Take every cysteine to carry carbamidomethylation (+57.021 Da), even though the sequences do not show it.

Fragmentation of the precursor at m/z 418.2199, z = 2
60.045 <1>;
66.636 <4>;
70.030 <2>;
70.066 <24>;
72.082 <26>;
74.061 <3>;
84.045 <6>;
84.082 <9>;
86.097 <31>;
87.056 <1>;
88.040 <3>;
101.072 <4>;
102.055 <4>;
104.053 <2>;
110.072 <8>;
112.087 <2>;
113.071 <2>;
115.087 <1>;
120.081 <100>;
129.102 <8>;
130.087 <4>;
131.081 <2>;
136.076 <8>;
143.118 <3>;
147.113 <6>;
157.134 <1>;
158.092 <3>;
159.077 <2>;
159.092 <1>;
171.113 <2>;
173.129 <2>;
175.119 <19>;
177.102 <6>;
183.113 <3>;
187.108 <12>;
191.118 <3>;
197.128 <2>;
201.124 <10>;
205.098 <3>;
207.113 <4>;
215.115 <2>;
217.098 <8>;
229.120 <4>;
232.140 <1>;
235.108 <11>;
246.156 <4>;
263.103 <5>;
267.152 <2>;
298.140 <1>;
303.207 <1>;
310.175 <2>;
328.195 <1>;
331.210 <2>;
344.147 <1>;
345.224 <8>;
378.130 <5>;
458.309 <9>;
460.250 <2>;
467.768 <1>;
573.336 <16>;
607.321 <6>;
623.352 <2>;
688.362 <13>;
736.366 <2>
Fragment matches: 175.119 is y1 +R | 246.156 is y2 +A | 345.224 is y3 +V | 458.309 is y4 +L | 573.336 is y5 +D | 688.362 is y6 +D | 263.103 is b2 +FD | 378.130 is b3 +D | 158.092 is y1-NH3 | 328.195 is y3-NH3 | 235.108 is a2 | 143.118 is int VA-CO | 171.113 is int VA | 201.124 is int DL-CO | 229.120 is int DL | 344.147 is int DDL | 72.082 is imm V | 86.097 is imm L/I | 88.040 is imm D | 112.087 is imm R-NH3 | 120.081 is imm F
Interpretation: FDDLVAR [almost certain, 99%]
Modifications: none; Formula: C37H58N10O12; Precursor error: +2.0 ppm; Intensity explained: 62%; Backbone bonds with an ion: 6 of 6; Organism: Myxococcus xanthus

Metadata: organism=Myxococcus xanthus DK 1622. The sample: strain: DK1622 derivative. Protease for the digest: trypsin. Mass spectrometer: Q Exactive.